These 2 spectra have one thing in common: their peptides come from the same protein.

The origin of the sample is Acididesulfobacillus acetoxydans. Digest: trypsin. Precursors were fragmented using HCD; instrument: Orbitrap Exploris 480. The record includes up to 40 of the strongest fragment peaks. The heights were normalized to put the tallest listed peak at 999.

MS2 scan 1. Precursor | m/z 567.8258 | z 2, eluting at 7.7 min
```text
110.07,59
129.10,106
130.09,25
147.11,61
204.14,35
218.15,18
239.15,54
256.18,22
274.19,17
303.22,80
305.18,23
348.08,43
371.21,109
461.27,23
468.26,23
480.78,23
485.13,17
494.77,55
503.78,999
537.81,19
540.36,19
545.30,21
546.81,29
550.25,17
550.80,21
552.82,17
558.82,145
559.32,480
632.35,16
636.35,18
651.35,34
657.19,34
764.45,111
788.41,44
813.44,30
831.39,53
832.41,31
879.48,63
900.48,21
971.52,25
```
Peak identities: {"y1": 147.11, "y2": 218.15, "y3": 305.18, "y5": 461.27, "y7": 764.45, "y8": 879.48, "b2": 256.18, "b3": 371.21, "b9²⁺": 494.77, "y1-H2O": 129.10, "y1-NH3": 130.09, "b2-NH3": 239.15, "b7-NH3": 813.44, "b8-NH3": 900.48, "b9-NH3": 971.52, "parent-H2O²⁺": 558.82, "parent-NH3²⁺": 559.32}
Plausible peptides:
- VRDFRGVSAK [0.99]

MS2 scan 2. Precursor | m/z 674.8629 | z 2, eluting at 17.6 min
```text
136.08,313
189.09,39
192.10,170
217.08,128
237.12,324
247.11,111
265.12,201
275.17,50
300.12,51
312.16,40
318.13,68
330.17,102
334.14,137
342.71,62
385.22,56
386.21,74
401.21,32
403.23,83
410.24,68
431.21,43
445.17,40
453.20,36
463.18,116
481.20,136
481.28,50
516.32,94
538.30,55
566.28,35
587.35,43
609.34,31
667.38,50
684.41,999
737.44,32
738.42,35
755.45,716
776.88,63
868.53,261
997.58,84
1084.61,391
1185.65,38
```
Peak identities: {"y2": 275.17, "y3": 403.23, "y4": 516.32, "y5": 587.35, "y6": 684.41, "y6²⁺": 342.71, "y7": 755.45, "y8": 868.53, "y9": 997.58, "y10": 1084.61, "y11": 1185.65, "b2": 265.12, "b4": 481.20, "y3-H2O": 385.22, "y3-NH3": 386.21, "y6-NH3": 667.38, "y7-NH3": 738.42, "b2-H2O": 247.11, "b3-H2O": 334.14, "b4-H2O": 463.18, "a2": 237.12, "a4": 453.20, "internal-TS": 189.09, "internal-SE": 217.08, "internal-TSE-H2O": 300.12, "internal-SEI-H2O": 312.16, "internal-TSE": 318.13, "internal-SEI": 330.17, "internal-SEIA": 401.21, "internal-PALQ": 410.24, "internal-PALQQ": 538.30, "imm(Y)": 136.08}
Plausible peptides:
- YTSEIAPALQQK [0.99]

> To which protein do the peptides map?
Large ribosomal subunit protein uL5 (rplE, A0A8S0VVW0).

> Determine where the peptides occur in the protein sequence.
YTSEIAPALQQK (8-19), VRDFRGVSAK (111-120).

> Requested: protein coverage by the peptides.
Covered: 22 of 179 residues = 12%.